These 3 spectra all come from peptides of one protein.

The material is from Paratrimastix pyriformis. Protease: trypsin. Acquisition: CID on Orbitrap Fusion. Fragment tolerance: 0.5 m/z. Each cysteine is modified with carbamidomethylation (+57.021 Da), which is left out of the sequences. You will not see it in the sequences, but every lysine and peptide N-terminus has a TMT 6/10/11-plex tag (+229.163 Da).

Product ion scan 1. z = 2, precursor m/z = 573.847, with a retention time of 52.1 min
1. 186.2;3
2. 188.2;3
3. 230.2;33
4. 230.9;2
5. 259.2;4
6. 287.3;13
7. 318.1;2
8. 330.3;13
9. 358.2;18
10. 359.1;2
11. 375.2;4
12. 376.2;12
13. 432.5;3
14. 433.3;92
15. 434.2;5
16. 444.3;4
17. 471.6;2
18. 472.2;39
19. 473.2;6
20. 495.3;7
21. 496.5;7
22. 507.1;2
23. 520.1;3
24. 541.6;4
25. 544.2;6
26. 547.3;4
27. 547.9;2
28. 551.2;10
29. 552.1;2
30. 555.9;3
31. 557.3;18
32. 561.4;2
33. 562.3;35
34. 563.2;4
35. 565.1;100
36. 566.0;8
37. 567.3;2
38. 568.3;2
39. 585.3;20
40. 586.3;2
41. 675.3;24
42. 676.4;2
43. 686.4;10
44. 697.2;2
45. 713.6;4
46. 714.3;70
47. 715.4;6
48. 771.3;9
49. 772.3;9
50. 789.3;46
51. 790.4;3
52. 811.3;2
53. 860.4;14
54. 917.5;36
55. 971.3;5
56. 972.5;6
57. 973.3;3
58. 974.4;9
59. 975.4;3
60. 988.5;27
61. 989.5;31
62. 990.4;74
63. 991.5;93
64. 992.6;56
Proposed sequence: GANLEGK
Probability correct: 0.99
Fragment annotation: 259.2 is a1, 287.3 is b1, 330.3 is a2, 358.2 is b2, 359.1 is b2 iso1, 376.2 is y1, 433.3 is y2, 434.2 is y2 iso1, 444.3 is a3, 472.2 is b3, 473.2 is b3 iso1, 544.2 is y3-H2O, 562.3 is y3, 563.2 is y3 iso1, 565.1 is precursor-H2O^2, 585.3 is b4, 586.3 is b4 iso1, 675.3 is y4, 676.4 is y4 iso1, 686.4 is a5, 714.3 is b5, 715.4 is b5 iso1, 771.3 is b6, 789.3 is y5, 790.4 is y5 iso1, 860.4 is y6

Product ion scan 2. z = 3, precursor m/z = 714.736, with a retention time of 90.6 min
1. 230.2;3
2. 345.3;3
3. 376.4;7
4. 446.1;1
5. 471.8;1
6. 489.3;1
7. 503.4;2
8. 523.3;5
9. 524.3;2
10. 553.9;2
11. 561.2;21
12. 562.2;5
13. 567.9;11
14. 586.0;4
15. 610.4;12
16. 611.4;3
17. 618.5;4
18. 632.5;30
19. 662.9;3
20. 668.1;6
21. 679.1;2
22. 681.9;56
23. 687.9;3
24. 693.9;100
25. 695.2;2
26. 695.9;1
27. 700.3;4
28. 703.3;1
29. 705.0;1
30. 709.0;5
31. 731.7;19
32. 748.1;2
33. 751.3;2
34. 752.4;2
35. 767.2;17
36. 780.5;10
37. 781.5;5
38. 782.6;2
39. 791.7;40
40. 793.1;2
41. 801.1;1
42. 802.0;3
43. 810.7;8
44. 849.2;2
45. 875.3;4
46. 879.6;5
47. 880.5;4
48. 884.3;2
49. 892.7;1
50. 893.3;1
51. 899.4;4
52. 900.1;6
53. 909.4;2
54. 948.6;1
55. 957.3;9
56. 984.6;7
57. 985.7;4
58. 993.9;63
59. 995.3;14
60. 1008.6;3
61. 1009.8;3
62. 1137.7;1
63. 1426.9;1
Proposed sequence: DTDSKEEVVASFK
Probability correct: 0.99
Fragment annotation: 345.3 is b1, 376.4 is y1, 503.4 is b5^2, 523.3 is y2, 524.3 is y2 iso1, 561.2 is b3, 562.2 is b3 iso1, 567.9 is b6^2, 610.4 is y3, 611.4 is y3 iso1, 632.5 is b7^2, 681.9 is b8^2, 731.7 is b9^2, 767.2 is b10^2, 780.5 is y5, 781.5 is y5 iso1, 791.7 is y10^2, 810.7 is b11^2, 849.2 is y11^2, 879.6 is y6, 880.5 is y6 iso1, 899.4 is y12^2, 1008.6 is y7, 1137.7 is y8

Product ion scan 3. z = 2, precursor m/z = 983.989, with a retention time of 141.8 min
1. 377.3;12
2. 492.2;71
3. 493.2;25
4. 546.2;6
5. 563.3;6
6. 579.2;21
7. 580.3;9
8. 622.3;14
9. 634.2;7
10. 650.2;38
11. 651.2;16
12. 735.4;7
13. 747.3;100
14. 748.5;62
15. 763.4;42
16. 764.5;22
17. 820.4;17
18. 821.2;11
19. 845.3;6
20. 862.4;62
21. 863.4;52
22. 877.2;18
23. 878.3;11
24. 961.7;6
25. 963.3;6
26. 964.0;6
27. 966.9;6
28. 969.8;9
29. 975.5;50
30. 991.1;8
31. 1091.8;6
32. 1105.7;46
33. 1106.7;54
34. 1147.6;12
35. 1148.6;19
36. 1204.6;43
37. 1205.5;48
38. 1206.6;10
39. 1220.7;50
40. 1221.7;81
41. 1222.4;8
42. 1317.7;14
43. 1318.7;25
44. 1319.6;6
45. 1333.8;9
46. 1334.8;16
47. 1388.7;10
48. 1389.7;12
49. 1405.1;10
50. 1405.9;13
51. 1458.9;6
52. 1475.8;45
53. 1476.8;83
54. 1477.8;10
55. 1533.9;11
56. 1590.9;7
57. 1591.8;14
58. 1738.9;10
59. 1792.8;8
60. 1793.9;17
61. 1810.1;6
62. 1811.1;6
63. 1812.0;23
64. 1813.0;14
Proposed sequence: FDSALGGLDDLAQMER
Probability correct: 0.99
Fragment annotation: 377.3 is b1, 492.2 is b2, 493.2 is b2 iso1, 546.2 is y4-NH3, 563.3 is y4, 579.2 is b3, 580.3 is b3 iso1, 622.3 is a4, 634.2 is y5, 650.2 is b4, 651.2 is b4 iso1, 735.4 is a5, 747.3 is y6, 748.5 is y6 iso1, 763.4 is b5, 764.5 is b5 iso1, 820.4 is b6, 821.2 is b6 iso1, 845.3 is y7-NH3, 862.4 is y7, 877.2 is b7, 878.3 is b7 iso1, 1105.7 is b9, 1147.6 is y10, 1204.6 is y11, 1220.7 is b10, 1317.7 is y12, 1333.8 is b11, 1388.7 is y13, 1475.8 is y14, 1590.9 is y15, 1792.8 is b15

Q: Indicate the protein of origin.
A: Alpha-actinin A (PAPYR_10900, A0ABQ8U4V7).